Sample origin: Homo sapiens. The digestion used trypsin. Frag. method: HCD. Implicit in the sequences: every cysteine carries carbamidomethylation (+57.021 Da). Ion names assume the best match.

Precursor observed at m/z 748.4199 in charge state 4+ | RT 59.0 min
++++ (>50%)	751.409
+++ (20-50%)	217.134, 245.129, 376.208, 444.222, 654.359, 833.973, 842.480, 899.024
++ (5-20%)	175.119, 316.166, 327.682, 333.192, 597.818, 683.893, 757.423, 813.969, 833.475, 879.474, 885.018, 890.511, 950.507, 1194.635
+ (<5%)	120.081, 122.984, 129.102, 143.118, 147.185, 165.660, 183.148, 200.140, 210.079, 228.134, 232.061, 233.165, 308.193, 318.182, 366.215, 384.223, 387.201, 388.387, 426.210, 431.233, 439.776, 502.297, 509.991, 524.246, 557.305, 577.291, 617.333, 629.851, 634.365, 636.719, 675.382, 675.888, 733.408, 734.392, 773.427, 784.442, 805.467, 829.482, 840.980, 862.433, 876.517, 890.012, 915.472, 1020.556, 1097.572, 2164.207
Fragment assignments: y(1) at 175.12, y(3) at 387.20, y(4) at 444.22, y(5) at 557.31, y(6) at 654.36, y(6)^2 at 327.68, y(7) at 751.41, y(7)^2 at 376.21, y(8) at 879.47, y(9) at 950.51, y(10) at 1097.57, y(11) at 1194.64, y(11)^2 at 597.82, b(2) at 228.13, b(4) at 384.22, b(12)^2 at 634.37, b(13)^2 at 683.89, b(14)^2 at 757.42, b(15)^2 at 813.97, b(16)^2 at 842.48, b(17)^2 at 899.02, y(4)-H2O at 426.21, y(7)-H2O at 733.41, y(7)-NH3 at 734.39, y(8)-NH3 at 862.43, y(8)-H2O^2 at 431.23, b(4)-H2O at 366.22, b(13)-NH3^2 at 675.38, b(15)-NH3^2 at 805.47, b(16)-H2O^2 at 833.48, b(16)-NH3^2 at 833.97, b(17)-H2O^2 at 890.01, b(17)-NH3^2 at 890.51, a(2) at 200.14, PF-CO internal at 217.13, PF internal at 245.13, PFA internal at 316.17, FLG internal at 318.18, immonium F at 120.08, b(13)-NH3^2 13C at 675.89
Peptide call: QVGVKGTDRLVNVFLGIPFAQPPLGPDR [very high, 99%]
Mods: none
Monoisotopic mass: 2989.6502 Da
Mass error: +0.1 ppm
Cleavages seen: 17 of 27
Protein: Carboxylesterase 3 (CES3, Q6UWW8)
Protein positions: 47-74
Residues whose order the peaks leave open: Q1-V2, G3-V4, K5-N12, P26-D27